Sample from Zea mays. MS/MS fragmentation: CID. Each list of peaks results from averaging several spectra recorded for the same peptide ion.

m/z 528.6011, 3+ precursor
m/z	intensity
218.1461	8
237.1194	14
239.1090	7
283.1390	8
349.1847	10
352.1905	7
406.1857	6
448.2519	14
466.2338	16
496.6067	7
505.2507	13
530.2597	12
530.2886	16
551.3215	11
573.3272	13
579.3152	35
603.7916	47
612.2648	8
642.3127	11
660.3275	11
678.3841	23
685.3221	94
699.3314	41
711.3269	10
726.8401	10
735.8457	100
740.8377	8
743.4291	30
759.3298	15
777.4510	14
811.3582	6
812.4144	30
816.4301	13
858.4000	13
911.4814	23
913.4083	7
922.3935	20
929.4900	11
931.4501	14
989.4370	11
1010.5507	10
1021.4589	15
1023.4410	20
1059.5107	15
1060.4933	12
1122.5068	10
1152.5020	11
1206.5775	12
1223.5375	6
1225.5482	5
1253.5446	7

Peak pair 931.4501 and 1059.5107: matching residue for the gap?
Taking the difference yields 128.0606, in agreement with glutamine (Q), residue mass 128.0586.

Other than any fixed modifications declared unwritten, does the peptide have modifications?
No, nothing to report.

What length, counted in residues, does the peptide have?
13 residues long.

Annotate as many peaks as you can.
y_2 = 218.1461 | y_3 = 349.1847 | y_4 = 448.2519 | y_8++ = 466.2338 | y_9++ = 530.2597 | y_10++ = 603.7916 | y_6-H2O = 642.3127 | y_6 = 660.3275 | y_11++ = 685.3221 | y_12-H2O++ = 726.8401 | y_12++ = 735.8457 | y_7 = 816.4301 | y_8 = 931.4501 | y_9 = 1059.5107 | y_10 = 1206.5775

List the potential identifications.
ITYFQDRPDVMAK
ID confidence: almost certain

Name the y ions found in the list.
y2, y3, y4, y6, y7, y8, y9, y10, y11 and y12.

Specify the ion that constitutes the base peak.
Ion y_12++ is the peak at m/z 735.8457: the last 12 residues (TYFQDRPDVMAK), charge 2+.